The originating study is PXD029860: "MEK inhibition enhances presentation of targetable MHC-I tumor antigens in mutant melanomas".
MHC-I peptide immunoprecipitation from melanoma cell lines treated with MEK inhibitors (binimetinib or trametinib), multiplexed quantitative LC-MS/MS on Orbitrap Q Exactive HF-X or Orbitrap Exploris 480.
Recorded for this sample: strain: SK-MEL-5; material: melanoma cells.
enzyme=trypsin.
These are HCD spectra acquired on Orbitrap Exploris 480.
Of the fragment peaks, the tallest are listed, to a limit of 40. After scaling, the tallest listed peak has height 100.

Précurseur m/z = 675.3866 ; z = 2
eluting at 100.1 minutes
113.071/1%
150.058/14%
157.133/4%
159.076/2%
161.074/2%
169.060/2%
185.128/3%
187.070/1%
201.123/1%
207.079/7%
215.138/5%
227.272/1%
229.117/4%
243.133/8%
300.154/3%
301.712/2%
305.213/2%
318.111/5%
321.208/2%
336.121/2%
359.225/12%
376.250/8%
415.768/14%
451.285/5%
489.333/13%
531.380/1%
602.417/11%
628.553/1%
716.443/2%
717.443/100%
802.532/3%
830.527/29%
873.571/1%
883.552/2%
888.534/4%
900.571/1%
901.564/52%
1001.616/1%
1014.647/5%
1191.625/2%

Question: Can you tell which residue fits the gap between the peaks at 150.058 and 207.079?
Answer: gap=57.021; residue=glycine (G); residue mass=57.021

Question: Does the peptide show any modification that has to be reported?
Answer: Affirmative: a TMTpro tag on the N-terminus.

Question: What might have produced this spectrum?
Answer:
* (tmtpro)-ALLDLALEGM | 99%

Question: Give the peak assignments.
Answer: 717.443 [b4], 901.564 [b6], 830.527 [b5], 150.058 [y1], 489.333 [b2], 602.417 [b3], 243.133 [int(LE)], 376.250 [b1], 207.079 [y2], 215.138 [int(LE-CO)], 318.111 [y3-H2O], 1014.647 [b7], 157.133 [int(LA-CO)], 229.117 [int(LD)], 185.128 [int(LA)], 300.154 [int(DLA)], 802.532 [a5], 169.060 [int(EG-H2O)], 305.213 [cleaved tag], 336.121 [y3], 883.552 [b6-H2O], 159.076 [int(EG-CO)], 201.123 [int(LD-CO)], 873.571 [a6], 187.070 [int(EG)]

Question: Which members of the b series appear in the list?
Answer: b1, b2, b3, b4, b5, b6 and b7.

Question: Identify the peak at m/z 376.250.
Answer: Ion: b1. m/z: 376.250. Corresponds to the first residue (A), charge 1+.

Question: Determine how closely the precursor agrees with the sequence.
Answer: The expected m/z is 675.3871, making the error -0.8 ppm.